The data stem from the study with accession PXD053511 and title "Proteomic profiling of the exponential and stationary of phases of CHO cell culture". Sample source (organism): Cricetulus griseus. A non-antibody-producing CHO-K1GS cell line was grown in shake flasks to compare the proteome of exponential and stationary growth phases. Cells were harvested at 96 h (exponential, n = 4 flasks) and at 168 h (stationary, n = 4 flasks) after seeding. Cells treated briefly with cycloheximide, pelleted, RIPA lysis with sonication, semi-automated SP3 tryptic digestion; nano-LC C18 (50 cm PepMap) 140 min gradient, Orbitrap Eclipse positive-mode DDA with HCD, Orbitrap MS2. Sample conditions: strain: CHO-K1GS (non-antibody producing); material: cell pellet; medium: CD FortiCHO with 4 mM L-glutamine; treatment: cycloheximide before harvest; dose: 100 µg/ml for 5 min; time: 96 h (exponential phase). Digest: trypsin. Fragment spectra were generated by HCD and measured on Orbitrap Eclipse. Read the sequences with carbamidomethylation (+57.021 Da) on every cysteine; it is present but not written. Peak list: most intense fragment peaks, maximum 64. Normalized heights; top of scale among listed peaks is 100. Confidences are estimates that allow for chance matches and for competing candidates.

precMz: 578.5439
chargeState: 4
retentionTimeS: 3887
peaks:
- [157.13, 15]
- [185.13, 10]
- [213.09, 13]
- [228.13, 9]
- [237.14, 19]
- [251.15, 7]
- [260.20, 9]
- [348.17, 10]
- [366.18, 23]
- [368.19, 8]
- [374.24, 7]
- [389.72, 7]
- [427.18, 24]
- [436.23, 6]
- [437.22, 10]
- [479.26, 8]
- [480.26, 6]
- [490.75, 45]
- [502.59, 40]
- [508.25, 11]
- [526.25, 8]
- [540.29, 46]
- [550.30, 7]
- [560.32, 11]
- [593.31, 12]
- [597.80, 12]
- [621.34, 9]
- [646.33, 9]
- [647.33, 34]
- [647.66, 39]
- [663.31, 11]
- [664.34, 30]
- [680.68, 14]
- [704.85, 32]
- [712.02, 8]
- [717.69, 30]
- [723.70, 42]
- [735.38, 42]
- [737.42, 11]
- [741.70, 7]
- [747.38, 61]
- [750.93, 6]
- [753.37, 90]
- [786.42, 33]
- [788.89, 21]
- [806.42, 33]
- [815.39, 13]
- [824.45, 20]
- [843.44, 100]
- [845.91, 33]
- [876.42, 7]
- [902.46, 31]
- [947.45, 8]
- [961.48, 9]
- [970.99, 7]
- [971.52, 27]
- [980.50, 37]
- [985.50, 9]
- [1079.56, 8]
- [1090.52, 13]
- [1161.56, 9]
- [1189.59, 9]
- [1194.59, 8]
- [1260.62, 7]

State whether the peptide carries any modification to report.
Modifications to report: none.

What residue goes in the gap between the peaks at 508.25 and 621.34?
With a residue mass of 113.08, leucine or isoleucine (L/I) matches the gap of 113.09.

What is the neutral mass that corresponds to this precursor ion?
Using (m/z − 1.00728) × 4, the mass is 2310.146 Da.

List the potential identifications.
#1 AAEVHLNAPDVDVHGPEWNLK, 0.99

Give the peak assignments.
213.09 -> internal PD, 228.13 -> internal LN, 237.14 -> internal VH, 251.15 -> internal HL, 260.20 -> y2, 348.17 -> internal EVH-H2O, 366.18 -> internal EVH, 368.19 -> b7++, 374.24 -> y3, 427.18 -> internal PDVD, 436.23 -> internal HLNA, 437.22 -> internal AEVH, 479.26 -> internal EVHL, 480.26 -> a5, 490.75 -> y8++, 502.59 -> y13+++, 508.25 -> b5, 526.25 -> internal PDVDV, 540.29 -> y9++, 560.32 -> y4, 597.80 -> y10++, 621.34 -> b6, 647.33 -> y11++, 647.66 -> y17+++, 663.31 -> internal PDVDVH, 680.68 -> y18+++, 704.85 -> y12++, 723.70 -> y19+++, 735.38 -> b7, 747.38 -> y20+++, 753.37 -> y13++, 786.42 -> y6, 788.89 -> y14++, 806.42 -> b8, 843.44 -> y7, 845.91 -> y15++, 876.42 -> b17++, 902.46 -> y16++, 970.99 -> y17++, 980.50 -> y8, 1079.56 -> y9, 1194.59 -> y10